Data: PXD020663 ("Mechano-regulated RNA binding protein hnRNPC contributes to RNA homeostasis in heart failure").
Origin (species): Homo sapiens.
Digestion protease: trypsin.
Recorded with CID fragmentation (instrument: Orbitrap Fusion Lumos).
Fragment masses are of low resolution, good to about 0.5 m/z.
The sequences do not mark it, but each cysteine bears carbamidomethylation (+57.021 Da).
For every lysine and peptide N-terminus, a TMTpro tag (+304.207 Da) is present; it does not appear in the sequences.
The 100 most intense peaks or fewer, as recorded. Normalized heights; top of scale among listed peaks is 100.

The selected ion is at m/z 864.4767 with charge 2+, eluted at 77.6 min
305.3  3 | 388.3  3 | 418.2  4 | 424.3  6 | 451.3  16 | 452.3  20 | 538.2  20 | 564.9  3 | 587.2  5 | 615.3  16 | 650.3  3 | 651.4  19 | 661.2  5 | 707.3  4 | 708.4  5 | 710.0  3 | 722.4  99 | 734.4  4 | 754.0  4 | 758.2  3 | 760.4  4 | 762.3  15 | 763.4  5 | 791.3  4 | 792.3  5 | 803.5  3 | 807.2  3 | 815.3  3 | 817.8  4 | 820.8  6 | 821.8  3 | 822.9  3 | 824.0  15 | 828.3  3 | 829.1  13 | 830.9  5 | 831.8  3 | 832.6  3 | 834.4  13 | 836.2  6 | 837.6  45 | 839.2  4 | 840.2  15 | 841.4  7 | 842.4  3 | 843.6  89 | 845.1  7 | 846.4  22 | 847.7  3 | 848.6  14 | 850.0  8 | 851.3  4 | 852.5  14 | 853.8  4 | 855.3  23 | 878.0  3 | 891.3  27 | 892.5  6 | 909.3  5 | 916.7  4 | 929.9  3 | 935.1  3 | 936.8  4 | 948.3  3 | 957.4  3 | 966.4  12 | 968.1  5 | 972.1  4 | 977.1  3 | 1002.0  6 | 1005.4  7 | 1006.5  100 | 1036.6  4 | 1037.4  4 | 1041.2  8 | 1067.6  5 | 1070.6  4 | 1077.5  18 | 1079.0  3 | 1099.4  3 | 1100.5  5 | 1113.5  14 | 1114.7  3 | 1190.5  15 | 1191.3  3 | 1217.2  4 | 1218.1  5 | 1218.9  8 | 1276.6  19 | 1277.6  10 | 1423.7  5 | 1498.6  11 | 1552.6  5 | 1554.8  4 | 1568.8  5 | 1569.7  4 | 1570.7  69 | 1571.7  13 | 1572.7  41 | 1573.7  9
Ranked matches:
* FYFEN[Deamidated]ALSK (very strong, 99%)
Molecular formula: C70[13C]14H124N12[15N]4O22
Matched intensity: 45%
Bonds covered: 8 of 8
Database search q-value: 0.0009
Protein: Calcium/calmodulin-dependent protein kinase type II subunit delta (CAMK2D, Q13557)
Protein positions: 397-405
Observed mass: 1726.939 Da
Residues whose order the peaks leave open: none
Peak identities: 424.3 a1+, 451.3 y1+, 452.3 b1+, 538.2 y2+, 587.2 a2+, 615.3 b2+, 651.4 y3+, 722.4 y4+, 734.4 a3+, 762.3 b3+, 763.4 b3+ iso1, 837.6 y5+, 855.3 parent-H2O++, 891.3 b4+, 966.4 y6+, 1006.5 b5+, 1077.5 b6+, 1113.5 y7+, 1114.7 y7+ iso1, 1190.5 b7+, 1191.3 b7+ iso1, 1276.6 y8+